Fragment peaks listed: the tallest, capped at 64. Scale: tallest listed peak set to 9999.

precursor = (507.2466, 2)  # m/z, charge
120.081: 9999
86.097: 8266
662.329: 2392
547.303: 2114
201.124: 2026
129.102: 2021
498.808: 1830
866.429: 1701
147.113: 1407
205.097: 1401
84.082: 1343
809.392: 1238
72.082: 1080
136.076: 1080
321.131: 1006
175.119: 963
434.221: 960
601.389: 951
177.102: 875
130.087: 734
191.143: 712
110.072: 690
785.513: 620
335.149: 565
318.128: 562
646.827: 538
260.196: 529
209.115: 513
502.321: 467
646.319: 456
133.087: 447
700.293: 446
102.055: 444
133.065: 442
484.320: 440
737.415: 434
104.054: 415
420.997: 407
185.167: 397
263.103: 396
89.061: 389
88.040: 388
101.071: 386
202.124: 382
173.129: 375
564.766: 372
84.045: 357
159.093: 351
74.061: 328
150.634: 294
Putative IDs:
  FGFDLVC[+57.0215]R, probability 0.99
Error: -1.4 ppm; Explained intensity: 54%; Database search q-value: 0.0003; Measured neutral mass: 1012.479 Da; Order not shown by the fragments: F1-G2
What each peak is: 120.081 [imm. F]; 86.097 [imm. L/I]; 662.329 [y5]; 547.303 [y4]; 205.097 [b2]; 809.392 [y6]; 72.082 [imm. V]; 175.119 [y1]; 434.221 [y3]; 177.102 [a2]; 335.149 [y2]; 263.103 [internal FD]; 88.040 [imm. D]

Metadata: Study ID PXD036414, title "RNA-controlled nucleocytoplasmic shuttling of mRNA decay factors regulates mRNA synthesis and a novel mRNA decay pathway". Material from Saccharomyces cerevisiae was analysed. FLAG-tagged Xrn1 interactome affinity purified from yeast, separated by SDS-PAGE, in-gel trypsin digestion, LC-MS/MS on Q Exactive. Recorded for this sample: treatment: anti-FLAG pull-down (bait Xrn1-FLAG); extract: SDS-PAGE in-gel tryptic digest. Digestion enzyme: trypsin. The measurements used Q Exactive as the mass spectrometer and HCD for fragmentation.